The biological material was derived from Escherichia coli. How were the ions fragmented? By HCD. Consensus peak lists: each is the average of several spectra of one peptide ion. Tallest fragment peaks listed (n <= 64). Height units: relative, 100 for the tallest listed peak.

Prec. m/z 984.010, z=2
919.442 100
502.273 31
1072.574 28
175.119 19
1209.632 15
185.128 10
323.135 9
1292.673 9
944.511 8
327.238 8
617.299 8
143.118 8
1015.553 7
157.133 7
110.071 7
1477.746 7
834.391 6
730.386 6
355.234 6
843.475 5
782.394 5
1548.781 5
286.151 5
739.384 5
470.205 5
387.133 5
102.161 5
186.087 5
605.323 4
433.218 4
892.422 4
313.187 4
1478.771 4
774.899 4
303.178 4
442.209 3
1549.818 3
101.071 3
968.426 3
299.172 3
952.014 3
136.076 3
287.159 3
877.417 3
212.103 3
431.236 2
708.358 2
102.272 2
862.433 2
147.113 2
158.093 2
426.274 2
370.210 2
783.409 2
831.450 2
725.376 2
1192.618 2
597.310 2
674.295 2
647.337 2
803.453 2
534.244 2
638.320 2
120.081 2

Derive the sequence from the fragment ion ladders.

The precursor, m/z 984.010 with charge state 2+, has neutral mass 1966.005 Da.

Start at 19.018 (water plus a proton) and follow the y series from the C-terminus:
y1 175.119: +156.101 = R
y2 303.178: +128.059 = Q
y3 431.236: +128.058 = Q
y4 502.273: +71.037 = A
y5 617.299: +115.026 = D
y6 730.386: +113.087 = L/I
y7 843.475: +113.089 = L/I
y8 944.511: +101.036 = T
y9 1015.553: +71.042 = A
y10 1072.574: +57.021 = G
y11 1209.632: +137.058 = H
Intact peptide (MH+) less the final y ion: 757.38 = residues not identified by this step

The b-ion series, read from the N-terminus, with a start of 1.007 (one proton):
b2 185.128: +184.121 = a gap that could be A + L/I
b4 355.234: +170.106 = a gap that could be A + V, or G + L/I
b5 426.274: +71.040 = A

The complement of y 1209.632 lies 332.11 from b 426.274: residues not identified by this step

That gives [184.121][170.106]A[332.11]HGATLLDAQQR; these steps do not settle the rest. Leu and Ile weigh the same, so both are written L.

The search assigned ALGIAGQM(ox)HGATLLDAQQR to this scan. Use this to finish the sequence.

184.121: AL, 184.121 by calculation
170.106: GI, 170.106 by calculation
332.11: GQM(ox), 332.115 by calculation
Total: 1966.005 Da calculated, 1966.005 Da from the precursor.

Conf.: almost certain
Annotated peaks:
  175.119 y1
  303.178 y2
  431.236 y3
  502.273 y4
  617.299 y5
  730.386 y6
  843.475 y7
  944.511 y8
  1015.553 y9
  1072.574 y10
  1209.632 y11
  605.323 y11^2+
  185.128 b2
  355.234 b4
  426.274 b5
  158.093 y1-17
  286.151 y2-17
  1292.673 y12-64
  1477.746 y14-64
  1548.781 y15-64
  831.450 b9-64
  157.133 a2
  327.238 a4
  952.014 precursor-64^2+
  186.087 GQ internal
  299.172 GIAG internal
  370.210 IAGQ internal
  101.071 imm. Q
  110.071 imm. H
  1478.771 y14-64 isotope